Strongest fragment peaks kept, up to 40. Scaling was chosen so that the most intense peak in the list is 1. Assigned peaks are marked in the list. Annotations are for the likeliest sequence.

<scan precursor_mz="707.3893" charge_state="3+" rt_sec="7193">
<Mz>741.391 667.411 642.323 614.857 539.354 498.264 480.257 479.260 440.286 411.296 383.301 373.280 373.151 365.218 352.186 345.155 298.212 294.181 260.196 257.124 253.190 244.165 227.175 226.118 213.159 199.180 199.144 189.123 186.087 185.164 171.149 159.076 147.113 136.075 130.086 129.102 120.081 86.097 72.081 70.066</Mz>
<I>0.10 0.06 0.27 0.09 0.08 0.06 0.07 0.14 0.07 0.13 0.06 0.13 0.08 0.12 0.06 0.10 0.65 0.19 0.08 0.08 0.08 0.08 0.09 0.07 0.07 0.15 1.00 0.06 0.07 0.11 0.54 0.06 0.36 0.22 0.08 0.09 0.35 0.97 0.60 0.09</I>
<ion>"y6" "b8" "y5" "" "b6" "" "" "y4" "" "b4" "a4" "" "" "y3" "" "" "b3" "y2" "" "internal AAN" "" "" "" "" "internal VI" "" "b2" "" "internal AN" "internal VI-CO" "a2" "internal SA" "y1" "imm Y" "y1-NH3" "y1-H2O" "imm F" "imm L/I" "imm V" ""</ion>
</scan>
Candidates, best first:
  VVVIGAGAAGLSAANQVYNAFK, probability 99%
Modified residues: none
Organism: Cryptococcus neoformans
Precursor neutral mass: 2119.146 Da
Order not shown by the fragments: G5-A6, G7-A8, A9-Q16

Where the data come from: The material is from Cryptococcus neoformans VNI. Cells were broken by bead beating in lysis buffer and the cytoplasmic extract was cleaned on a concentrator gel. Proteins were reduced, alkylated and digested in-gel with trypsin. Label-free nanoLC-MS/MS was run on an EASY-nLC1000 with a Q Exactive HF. Conditions of this sample: strain: clinical isolate 2807 (VNI); material: cytoplasmic protein extract of yeast cells; medium: minimal medium. Cleaved with trypsin. Recorded on Q Exactive HF.